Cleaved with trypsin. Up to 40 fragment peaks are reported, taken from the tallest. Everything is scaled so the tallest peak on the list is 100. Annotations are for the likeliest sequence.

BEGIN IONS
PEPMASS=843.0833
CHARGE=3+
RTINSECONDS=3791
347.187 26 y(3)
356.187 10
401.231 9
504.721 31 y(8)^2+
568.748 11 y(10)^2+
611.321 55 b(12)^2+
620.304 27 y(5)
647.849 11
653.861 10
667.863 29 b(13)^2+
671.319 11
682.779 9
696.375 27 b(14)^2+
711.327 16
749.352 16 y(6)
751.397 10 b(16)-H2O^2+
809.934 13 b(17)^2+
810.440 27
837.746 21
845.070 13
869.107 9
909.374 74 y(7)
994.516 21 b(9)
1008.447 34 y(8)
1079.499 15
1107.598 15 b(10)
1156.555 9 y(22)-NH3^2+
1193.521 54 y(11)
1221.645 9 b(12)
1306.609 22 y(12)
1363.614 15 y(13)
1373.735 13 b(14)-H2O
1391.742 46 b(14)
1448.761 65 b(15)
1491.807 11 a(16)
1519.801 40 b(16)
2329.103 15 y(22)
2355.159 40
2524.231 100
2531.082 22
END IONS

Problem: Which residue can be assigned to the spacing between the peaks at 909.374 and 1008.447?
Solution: The spacing comes out at 99.073. That corresponds to valine (V), residue mass 99.068.

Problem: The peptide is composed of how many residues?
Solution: Peptide length = 24 residues.

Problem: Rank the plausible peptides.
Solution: {"VVTVEEHSIIGGLGGAVC(cam)EC(cam)LAEK": "99%"}

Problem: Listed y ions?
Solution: y3, y5, y6, y7, y8, y10, y11, y12, y13 and y22.